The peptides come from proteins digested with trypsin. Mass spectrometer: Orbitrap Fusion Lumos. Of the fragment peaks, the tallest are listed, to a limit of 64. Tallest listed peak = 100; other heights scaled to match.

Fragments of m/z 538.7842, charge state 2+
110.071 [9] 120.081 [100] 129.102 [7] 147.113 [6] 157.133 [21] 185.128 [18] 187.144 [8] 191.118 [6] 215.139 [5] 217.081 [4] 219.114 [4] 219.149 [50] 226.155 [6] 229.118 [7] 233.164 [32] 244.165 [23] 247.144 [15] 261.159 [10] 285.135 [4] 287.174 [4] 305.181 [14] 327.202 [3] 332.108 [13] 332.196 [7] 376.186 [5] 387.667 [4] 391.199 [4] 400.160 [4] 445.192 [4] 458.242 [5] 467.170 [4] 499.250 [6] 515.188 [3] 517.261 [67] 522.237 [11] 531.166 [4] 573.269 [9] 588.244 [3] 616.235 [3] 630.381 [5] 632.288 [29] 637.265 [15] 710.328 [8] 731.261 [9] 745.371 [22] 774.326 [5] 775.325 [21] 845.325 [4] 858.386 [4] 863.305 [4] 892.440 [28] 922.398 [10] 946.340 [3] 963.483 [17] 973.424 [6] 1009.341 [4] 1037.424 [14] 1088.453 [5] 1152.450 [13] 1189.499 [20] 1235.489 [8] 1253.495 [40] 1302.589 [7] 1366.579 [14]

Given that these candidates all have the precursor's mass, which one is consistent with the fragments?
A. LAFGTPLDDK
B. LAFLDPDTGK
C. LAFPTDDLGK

Option B.

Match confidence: very high, 99%
Assigned peaks: 147.113 y1 +K, 305.181 y3 +TG, 517.261 y5 +PD, 632.288 y6 +D, 745.371 y7 +L, 892.440 y8 +F, 963.483 y9 +A, 185.128 b2 +LA, 332.196 b3 +F, 129.102 y1-H2O, 287.174 y3-H2O, 499.250 y5-H2O, 157.133 a2, 191.118 internal-AF-CO, 217.081 internal-DT, 219.114 internal-AF, 229.118 internal-LD, 233.164 internal-FL-CO, 261.159 internal-FL, 376.186 internal-FLD, 120.081 imm F